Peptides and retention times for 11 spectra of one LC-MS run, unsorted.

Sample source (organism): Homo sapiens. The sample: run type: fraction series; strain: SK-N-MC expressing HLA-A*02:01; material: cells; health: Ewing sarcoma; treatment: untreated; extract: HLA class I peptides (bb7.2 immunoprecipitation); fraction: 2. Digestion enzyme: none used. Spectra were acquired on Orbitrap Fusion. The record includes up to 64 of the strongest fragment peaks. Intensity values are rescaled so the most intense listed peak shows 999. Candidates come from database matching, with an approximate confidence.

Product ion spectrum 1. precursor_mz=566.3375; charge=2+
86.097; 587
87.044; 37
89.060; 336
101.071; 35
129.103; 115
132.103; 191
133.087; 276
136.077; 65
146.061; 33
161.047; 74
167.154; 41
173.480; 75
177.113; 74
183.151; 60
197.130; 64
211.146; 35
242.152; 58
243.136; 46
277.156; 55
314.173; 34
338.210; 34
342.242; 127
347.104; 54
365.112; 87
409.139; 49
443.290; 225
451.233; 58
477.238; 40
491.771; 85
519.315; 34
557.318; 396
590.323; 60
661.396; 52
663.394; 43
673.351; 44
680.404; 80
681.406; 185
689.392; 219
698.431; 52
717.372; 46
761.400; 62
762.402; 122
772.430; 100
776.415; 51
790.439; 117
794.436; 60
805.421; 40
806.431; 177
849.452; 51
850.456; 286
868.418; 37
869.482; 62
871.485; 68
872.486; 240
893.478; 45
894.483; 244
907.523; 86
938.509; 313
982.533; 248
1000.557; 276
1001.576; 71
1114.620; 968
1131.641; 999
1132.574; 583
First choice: YLAELVTPIL, 99%
Explained peaks: 86.097: Imm-L/I, 443.290: y4, 689.392: b6, 132.103: y1, 342.242: y3, 790.439: b7, 772.430: b7-H2O, 136.077: Imm-Y, 869.482: b8-H2O, 590.323: b5, 277.156: b2, 661.396: a6, 477.238: b4, 314.173: internal LAE
RT: 109.8 min

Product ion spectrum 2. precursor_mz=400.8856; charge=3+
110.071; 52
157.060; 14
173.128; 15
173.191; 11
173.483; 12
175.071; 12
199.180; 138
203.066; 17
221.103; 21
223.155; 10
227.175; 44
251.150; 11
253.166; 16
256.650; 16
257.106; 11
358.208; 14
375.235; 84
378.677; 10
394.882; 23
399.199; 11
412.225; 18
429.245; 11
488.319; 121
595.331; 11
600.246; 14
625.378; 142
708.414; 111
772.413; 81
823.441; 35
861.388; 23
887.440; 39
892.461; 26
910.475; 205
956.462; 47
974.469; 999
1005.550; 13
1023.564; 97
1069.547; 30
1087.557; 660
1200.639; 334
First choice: ILSDM(ox)HLRSI, 99%
Explained peaks: 974.469: y8, 1087.557: y9, 1200.639: precursor, 910.475: y8-CH4SO, 625.378: y5, 199.180: a2, 488.319: y4, 708.414: y6-CH4SO, 1023.564: y9-CH4SO, 375.235: y3, 772.413: y6, 110.071: Imm-H, 956.462: y8-H2O, 227.175: b2, 887.440: y7, 823.441: y7-CH4SO, 1069.547: b9, 394.882: precursor-H2O+++, 203.066: internal SD, 358.208: y3-NH3, 1005.550: b9-CH4SO, 175.071: internal SD-CO, 251.150: internal HL, 223.155: internal HL-CO
RT: 44.9 min

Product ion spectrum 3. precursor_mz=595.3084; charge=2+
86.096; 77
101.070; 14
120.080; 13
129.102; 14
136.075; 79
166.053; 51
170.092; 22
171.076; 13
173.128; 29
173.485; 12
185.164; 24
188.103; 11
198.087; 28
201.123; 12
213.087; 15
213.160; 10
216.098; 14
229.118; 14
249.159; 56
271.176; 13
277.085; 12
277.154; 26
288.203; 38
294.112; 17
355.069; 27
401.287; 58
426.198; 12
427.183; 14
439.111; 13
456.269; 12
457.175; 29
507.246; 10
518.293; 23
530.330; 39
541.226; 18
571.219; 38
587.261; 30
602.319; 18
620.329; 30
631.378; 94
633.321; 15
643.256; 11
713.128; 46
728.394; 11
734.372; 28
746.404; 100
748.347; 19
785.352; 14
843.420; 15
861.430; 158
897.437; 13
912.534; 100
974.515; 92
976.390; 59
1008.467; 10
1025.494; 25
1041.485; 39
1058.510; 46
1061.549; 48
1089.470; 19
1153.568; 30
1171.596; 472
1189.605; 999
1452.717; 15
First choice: QSLDDTELRL, 99%
Explained peaks: 1189.605: precursor, 861.430: y7, 746.404: y6, 631.378: y5, 974.515: y8, 86.096: Imm-L/I, 401.287: y3, 1061.549: y9, 1058.510: b9, 530.330: y4, 1041.485: b9-NH3, 288.203: y2, 198.087: b2-H2O, 541.226: b5-H2O, 843.420: y7-H2O, 216.098: b2, 427.183: b4-NH3, 101.070: a1, 271.176: y2-NH3, 426.198: b4-H2O, 188.103: a2, 728.394: y6-H2O, 643.256: b6-NH3
RT: 64.9 min

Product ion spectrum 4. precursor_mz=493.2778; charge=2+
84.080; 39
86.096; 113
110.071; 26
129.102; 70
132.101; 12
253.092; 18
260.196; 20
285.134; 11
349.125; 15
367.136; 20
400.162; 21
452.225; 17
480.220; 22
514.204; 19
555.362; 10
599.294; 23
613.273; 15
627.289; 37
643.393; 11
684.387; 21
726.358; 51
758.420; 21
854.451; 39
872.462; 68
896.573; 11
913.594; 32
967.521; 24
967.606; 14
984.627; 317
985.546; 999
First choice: LNDHFVKL, 99%
Explained peaks: 985.546: precursor, 86.096: Imm-L/I, 872.462: y7, 726.358: b6, 854.451: b7, 84.080: Imm-K-NH3, 627.289: b5, 110.071: Imm-H, 599.294: a5, 480.220: b4, 758.420: y6, 260.196: y2, 452.225: a4, 132.101: y1, 643.393: y5
RT: 53.2 min

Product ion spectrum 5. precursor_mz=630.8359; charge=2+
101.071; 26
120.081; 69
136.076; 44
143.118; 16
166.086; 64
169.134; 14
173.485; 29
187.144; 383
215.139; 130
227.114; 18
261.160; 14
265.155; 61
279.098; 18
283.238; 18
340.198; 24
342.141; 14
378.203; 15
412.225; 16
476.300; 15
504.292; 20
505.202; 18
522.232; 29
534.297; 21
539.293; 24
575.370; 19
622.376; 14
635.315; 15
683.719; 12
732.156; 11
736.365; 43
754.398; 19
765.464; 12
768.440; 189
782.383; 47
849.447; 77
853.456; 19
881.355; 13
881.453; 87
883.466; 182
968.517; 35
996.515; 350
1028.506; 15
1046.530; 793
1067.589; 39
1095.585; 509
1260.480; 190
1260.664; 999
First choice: TLYDSRLFVF, 99%
Explained peaks: 1260.664: precursor, 1046.530: y8, 1095.585: b9, 187.144: a2, 996.515: b8, 768.440: y6, 883.466: y7, 215.139: b2, 849.447: b7, 120.081: Imm-F, 166.086: y1, 265.155: y2, 136.076: Imm-Y, 736.365: b6, 1067.589: a9, 968.517: a8, 522.232: internal YDSR, 539.293: b9-H2O++, 504.292: internal SRLF, 279.098: internal YD, 412.225: y3, 378.203: b3, 261.160: internal LF
RT: 96.2 min

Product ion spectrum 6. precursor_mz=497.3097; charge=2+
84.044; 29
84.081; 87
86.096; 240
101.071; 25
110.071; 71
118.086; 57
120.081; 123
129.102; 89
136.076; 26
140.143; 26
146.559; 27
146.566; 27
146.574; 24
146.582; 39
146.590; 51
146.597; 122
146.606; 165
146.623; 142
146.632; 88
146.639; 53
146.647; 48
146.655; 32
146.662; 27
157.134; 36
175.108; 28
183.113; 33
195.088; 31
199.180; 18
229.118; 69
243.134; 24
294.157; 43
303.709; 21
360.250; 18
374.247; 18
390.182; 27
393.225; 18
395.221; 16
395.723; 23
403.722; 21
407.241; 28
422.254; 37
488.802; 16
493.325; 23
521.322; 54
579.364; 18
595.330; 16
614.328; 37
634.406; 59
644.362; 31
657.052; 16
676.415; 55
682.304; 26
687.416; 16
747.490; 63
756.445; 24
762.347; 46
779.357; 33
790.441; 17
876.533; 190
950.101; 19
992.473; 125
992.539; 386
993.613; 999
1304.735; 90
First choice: KVGHVILEV, 99%
Explained peaks: 993.613: precursor, 86.096: Imm-L/I, 876.533: b8, 84.081: Imm-K-NH3, 110.071: Imm-H, 229.118: y2-H2O, 747.490: b7, 634.406: b6, 118.086: y1, 521.322: b5, 422.254: b4, 84.044: Imm-E-H2O, 493.325: a5, 374.247: b7++
RT: 51.2 min

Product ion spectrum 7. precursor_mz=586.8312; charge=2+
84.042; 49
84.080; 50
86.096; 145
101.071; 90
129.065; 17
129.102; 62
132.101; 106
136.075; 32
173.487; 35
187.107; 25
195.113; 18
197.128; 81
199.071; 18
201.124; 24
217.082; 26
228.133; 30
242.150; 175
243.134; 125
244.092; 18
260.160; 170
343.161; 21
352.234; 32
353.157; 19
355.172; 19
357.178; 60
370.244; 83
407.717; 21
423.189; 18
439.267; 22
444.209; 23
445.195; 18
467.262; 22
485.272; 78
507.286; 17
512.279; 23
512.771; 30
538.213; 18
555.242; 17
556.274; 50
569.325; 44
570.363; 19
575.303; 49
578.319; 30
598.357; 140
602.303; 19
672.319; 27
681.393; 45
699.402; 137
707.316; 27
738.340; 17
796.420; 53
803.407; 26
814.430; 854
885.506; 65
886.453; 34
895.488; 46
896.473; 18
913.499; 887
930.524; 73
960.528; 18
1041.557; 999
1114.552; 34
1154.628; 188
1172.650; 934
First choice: KLQDLTDVQI, 99%
Explained peaks: 1041.557: b9, 1172.650: precursor, 913.499: b8, 814.430: b7, 242.150: y2-H2O, 260.160: y2, 86.096: Imm-L/I, 598.357: b5, 699.402: b6, 243.134: y2-NH3, 132.101: y1, 101.071: Imm-Q, 370.244: b3, 485.272: b4, 885.506: a8, 357.178: internal LQD, 796.420: b7-H2O, 84.080: Imm-K-NH3, 575.303: y5, 895.488: b8-H2O, 681.393: b6-H2O, 352.234: b3-H2O, 512.771: b9-NH3++, 228.133: internal VQ, 578.319: precursor-NH3++, 217.082: internal TD, 803.407: y7, 444.209: internal TDVQ, 512.279: b9-H2O++, 467.262: b4-H2O, 343.161: internal DVQ, 407.717: b7++, 570.363: a5, 244.092: internal QD, 896.473: b8-NH3, 199.071: internal TD-H2O, 445.195: internal DLTD
RT: 70.0 min

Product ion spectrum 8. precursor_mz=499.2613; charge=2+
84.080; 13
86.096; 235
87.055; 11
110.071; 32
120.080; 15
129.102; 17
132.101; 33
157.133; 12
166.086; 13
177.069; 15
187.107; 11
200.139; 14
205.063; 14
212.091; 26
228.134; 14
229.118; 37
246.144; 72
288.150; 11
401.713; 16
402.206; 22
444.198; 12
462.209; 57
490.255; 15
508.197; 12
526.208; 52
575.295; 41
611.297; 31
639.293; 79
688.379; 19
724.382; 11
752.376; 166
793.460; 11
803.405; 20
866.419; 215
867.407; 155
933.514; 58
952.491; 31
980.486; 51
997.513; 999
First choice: M(ox)GPSHIINI, 99%
Explained peaks: 997.513: precursor, 86.096: Imm-L/I, 866.419: b8, 752.376: b7, 639.293: b6, 246.144: y2, 462.209: b5-CH4SO, 526.208: b5, 575.295: b6-CH4SO, 229.118: y2-NH3, 132.101: y1, 110.071: Imm-H, 611.297: a6, 688.379: b7-CH4SO, 490.255: precursor-H2O++, 177.069: a2, 205.063: b2, 228.134: y2-H2O, 508.197: b5-H2O, 87.055: Imm-N, 724.382: a7, 793.460: y7
RT: 54.6 min

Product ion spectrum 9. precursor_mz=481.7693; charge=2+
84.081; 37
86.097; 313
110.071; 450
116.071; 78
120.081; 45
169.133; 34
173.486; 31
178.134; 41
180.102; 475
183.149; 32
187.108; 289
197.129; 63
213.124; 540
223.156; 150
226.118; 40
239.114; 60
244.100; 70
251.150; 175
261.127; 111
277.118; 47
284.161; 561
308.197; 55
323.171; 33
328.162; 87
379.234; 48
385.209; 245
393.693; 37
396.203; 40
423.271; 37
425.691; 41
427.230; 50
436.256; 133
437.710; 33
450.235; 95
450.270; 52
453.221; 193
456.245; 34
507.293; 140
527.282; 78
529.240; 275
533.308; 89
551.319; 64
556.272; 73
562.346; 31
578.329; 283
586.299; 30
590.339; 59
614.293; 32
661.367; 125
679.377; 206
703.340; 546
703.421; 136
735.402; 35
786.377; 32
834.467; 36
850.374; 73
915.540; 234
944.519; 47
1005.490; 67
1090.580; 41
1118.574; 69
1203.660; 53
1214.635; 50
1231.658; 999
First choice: AGPPIAATPPA, 99%
Explained peaks: 284.161: y3, 86.097: Imm-L/I, 187.108: y2, 578.329: b7, 385.209: y4, 679.377: b8, 507.293: b6, 436.256: b5, 661.367: b8-H2O, 527.282: y6, 551.319: internal PPIAAT, 308.197: internal PPI, 450.270: internal PPIAA, 379.234: internal PPIA, 226.118: b3, 834.467: y9, 456.245: y5, 323.171: b4
Probable co-eluting peptide: HLYDPKNHILPP, 3+, precursor 481.93. Ions: 116.071: y1, 213.124: y2, 251.150: b2, 529.240: b4, 915.540: y8, 1005.490: b8, 1118.574: b9, 1231.658: b10
RT: 52.1 min

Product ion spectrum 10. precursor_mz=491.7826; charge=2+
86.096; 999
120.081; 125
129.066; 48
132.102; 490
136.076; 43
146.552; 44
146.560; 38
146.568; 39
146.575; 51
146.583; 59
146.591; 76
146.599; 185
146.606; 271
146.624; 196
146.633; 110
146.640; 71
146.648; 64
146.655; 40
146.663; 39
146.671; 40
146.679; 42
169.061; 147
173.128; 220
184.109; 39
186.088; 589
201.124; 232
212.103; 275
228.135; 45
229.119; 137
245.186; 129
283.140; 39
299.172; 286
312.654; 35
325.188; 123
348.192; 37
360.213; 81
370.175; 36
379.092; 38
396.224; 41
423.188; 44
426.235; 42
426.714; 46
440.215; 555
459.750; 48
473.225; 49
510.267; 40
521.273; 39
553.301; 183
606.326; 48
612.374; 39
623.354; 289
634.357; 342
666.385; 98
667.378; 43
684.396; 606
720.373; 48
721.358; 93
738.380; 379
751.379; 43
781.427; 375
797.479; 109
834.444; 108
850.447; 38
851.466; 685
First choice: GQLPNLDLL, 99%
Explained peaks: 86.096: Imm-L/I, 851.466: b8, 684.396: y6, 186.088: b2, 440.215: internal PNLD, 132.102: y1, 738.380: b7, 623.354: b6, 299.172: b3, 212.103: internal PN, 201.124: internal LD-CO, 553.301: internal PNLDL, 169.061: b2-NH3, 229.119: internal LD, 245.186: y2, 325.188: internal LPN, 797.479: y7, 834.444: b8-NH3, 666.385: y6-H2O, 721.358: b7-NH3, 360.213: y3, 606.326: b6-NH3, 720.373: b7-H2O, 228.135: internal NL, 396.224: b4, 510.267: b5, 184.109: internal PN-CO
RT: 98.1 min

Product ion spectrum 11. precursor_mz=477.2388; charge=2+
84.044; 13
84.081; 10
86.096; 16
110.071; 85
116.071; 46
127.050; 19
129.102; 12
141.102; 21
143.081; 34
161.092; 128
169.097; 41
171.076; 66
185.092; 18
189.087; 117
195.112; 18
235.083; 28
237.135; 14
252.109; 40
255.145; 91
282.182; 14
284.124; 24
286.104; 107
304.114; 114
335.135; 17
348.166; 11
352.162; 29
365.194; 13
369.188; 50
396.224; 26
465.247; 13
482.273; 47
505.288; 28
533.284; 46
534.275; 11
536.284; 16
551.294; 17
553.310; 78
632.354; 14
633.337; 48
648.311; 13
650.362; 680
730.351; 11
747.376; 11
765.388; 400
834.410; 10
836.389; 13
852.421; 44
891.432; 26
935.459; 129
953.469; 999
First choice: TSDPALNHV, 99%
Explained peaks: 953.469: precursor, 650.362: y6, 765.388: y7, 161.092: a2, 189.087: b2, 304.114: b3, 286.104: b3-H2O, 255.145: y2, 110.071: Imm-H, 553.310: y5, 171.076: b2-H2O, 369.188: y3, 633.337: y6-NH3, 482.273: y4, 533.284: internal PALNH, 852.421: y8, 169.097: internal PA, 252.109: internal NH, 352.162: y3-NH3, 396.224: internal PALN, 284.124: internal DPA, 141.102: internal PA-CO, 86.096: Imm-L/I, 536.284: y5-NH3, 282.182: internal PAL, 237.135: y2-H2O, 365.194: internal LNH, 465.247: y4-NH3, 836.389: b8, 747.376: y7-H2O, 834.410: y8-H2O
RT: 32.4 min